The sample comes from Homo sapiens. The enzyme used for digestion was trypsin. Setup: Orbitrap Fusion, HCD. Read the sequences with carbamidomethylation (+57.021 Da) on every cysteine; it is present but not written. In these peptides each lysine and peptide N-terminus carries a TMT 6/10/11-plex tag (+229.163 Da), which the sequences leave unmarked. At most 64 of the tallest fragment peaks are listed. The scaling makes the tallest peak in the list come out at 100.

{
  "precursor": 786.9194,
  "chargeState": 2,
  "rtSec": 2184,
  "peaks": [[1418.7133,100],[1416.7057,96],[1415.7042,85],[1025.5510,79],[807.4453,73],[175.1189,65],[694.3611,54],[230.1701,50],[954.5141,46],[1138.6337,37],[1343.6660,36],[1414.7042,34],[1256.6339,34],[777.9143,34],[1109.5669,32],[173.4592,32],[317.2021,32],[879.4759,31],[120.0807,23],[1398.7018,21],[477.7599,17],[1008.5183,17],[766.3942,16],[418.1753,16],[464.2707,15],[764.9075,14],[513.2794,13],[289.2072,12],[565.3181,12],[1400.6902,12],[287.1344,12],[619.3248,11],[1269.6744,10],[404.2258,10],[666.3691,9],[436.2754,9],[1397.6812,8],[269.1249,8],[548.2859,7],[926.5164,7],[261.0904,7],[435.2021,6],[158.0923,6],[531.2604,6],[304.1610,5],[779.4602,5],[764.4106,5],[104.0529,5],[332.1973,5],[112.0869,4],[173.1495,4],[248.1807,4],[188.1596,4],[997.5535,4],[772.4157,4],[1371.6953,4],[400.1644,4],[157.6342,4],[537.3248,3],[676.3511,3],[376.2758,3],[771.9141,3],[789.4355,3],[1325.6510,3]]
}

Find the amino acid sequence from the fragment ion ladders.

In neutral form, the 2+ precursor at m/z 786.9194 has a mass of 1571.824 Da.

In the y series, reading runs from the C-terminus and begins at water plus a proton (19.018):
y1 175.1189: +156.1011 = R
y2 304.1610: +129.0421 = E
y3 435.2021: +131.0411 = M
y4 548.2859: +113.0838 = L/I
y5 619.3248: +71.0389 = A
y6 766.3942: +147.0694 = F
y7 879.4759: +113.0817 = L/I
y8 1008.5183: +129.0424 = E
y9 1109.5669: +101.0486 = T
y10 1256.6339: +147.0670 = F
Last y -> MH+ (whole peptide): 316.20 = S with the terminal +229.16

The b series goes from the N-terminus, and its starting value is a proton (1.007):
b1 317.2021: +316.1948 = S with the terminal +229.16
b2 464.2707: +147.0686 = F
b3 565.3181: +101.0474 = T
b4 694.3611: +129.0430 = E
b5 807.4453: +113.0842 = L/I
b6 954.5141: +147.0688 = F
b7 1025.5510: +71.0369 = A
b8 1138.6337: +113.0827 = L/I
b9 1269.6744: +131.0407 = M
What is left from the last b ion to MH+ less water: 285.15 = perhaps E + R, or V + W (order unknown)

The peptide in the match is SFTELFALMER, at 1571.822 Da by calculation. Caveat: nothing in these steps tells L from I.

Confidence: 99%
Peak labels: y1+ 175.1189; y2+ 304.1610; y3+ 435.2021; y4+ 548.2859; y5+ 619.3248; y6+ 766.3942; y7+ 879.4759; y8+ 1008.5183; y9+ 1109.5669; y10+ 1256.6339; b1+ 317.2021; b2+ 464.2707; b3+ 565.3181; b4+ 694.3611; b5+ 807.4453; b6+ 954.5141; b7+ 1025.5510; b8+ 1138.6337; b9+ 1269.6744; y1-NH3+ 158.0923; y2-NH3+ 287.1344; y3-NH3+ 418.1753; y4-NH3+ 531.2604; b4-H2O+ 676.3511; b5-H2O+ 789.4355; a1+ 289.2072; a2+ 436.2754; a3+ 537.3248; a4+ 666.3691; a6+ 926.5164; a7+ 997.5535; precursor-H2O++ 777.9143; internal ME 261.0904; internal LFA 332.1973; imm(M) 104.0529; imm(R-NH3) 112.0869; imm(F) 120.0807; cleaved tag 230.1701